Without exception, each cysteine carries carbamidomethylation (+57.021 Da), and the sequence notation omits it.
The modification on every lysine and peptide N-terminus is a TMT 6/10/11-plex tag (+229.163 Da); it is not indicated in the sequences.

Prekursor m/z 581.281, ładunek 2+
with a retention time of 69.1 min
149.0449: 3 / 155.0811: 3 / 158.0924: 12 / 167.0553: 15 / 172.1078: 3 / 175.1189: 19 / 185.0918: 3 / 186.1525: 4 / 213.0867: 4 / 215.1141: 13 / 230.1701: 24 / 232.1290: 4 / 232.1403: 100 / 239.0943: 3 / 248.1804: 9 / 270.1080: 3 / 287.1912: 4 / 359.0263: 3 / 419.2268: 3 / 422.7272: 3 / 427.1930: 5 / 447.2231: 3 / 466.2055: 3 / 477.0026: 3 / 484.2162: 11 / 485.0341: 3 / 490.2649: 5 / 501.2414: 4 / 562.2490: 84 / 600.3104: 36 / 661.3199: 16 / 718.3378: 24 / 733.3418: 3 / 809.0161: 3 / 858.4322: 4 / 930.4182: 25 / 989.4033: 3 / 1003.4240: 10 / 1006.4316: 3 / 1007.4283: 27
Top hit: GCDVGPDGR (firm, 99%)
Mods: only the fixed ones
Molecular formula: C43[13C]4H77N14[15N]O17S
Monoisotopic mass: 1160.5447 Da
Intensity explained: 78%
Backbone bonds with an ion: 7 of 8
Protein match: HLA class I histocompatibility antigen, B alpha chain (HLA-B, P01889)
Residues: 124-132
Protein's organism: Homo sapiens
Peptide ends: one end was not made by the enzyme
Residues the ladder does not order: P6-D7
Peak annotations: y1 175.1189; y2 232.1403; y5 501.2414; y6 600.3104; b1 287.1912; b2 447.2231; b3 562.2490; b4 661.3199; b5 718.3378; b7 930.4182; y1-NH3 158.0924; y2-NH3 215.1141; y4-NH3 427.1930; y5-NH3 484.2162; a2 419.2268; int. GP 155.0811; int. PD-CO 185.0918; int. PD 213.0867; int. GPD 270.1080; cleaved tag 230.1701

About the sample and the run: The sample analysed here came from Homo sapiens. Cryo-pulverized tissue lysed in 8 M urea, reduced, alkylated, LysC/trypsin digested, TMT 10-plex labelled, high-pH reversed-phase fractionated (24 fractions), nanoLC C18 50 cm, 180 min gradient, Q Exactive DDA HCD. The sample: material: lung tissue; clinical group: never-smoker lung adenocarcinoma without EGFR or ALK alteration; extract: tryptic peptides, high-pH reversed-phase fraction, global proteome; fraction: 5. Cleavage enzyme: trypsin. For these measurements the instrument was Q Exactive and fragmentation was done by HCD.